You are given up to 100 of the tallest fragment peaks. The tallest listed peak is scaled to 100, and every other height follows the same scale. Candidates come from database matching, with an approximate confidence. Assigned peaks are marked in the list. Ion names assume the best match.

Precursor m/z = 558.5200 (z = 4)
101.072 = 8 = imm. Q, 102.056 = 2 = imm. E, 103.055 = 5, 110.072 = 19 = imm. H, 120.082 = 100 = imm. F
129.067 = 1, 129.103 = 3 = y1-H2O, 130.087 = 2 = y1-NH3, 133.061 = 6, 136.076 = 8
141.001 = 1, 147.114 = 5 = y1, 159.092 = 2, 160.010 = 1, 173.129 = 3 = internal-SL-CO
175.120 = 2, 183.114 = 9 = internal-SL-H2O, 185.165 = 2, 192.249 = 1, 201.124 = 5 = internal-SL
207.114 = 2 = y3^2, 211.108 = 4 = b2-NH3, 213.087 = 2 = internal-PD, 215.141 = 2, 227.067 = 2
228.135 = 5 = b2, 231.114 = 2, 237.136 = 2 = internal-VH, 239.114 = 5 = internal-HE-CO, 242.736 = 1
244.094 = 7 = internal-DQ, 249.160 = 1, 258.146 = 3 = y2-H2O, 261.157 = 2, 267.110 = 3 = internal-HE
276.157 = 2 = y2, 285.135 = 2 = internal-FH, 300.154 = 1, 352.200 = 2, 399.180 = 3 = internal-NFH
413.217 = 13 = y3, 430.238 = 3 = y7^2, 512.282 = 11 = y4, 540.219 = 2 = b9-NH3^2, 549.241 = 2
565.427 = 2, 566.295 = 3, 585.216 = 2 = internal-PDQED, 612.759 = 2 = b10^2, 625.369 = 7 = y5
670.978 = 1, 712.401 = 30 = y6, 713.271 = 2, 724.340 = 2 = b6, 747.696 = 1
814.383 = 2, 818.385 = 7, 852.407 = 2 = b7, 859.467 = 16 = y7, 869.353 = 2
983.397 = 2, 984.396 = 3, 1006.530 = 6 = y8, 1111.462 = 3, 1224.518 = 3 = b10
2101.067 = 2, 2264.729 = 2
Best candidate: LNFHPDQEDQFFSLVHEK isolated at M+1 50% or LNFHPDQEDQ[Deamidated]FFSLVHEK 30% or LNFHPDQ[Deamidated]EDQFFSLVHEK 10%
Protein match: FAST kinase domain-containing protein 4 (TBRG4, Q969Z0)
Residues: 379-396
Taxon: Homo sapiens

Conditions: The origin of the sample is Homo sapiens. Sample conditions: material: cell line. enzyme=trypsin. How were the ions fragmented? By HCD.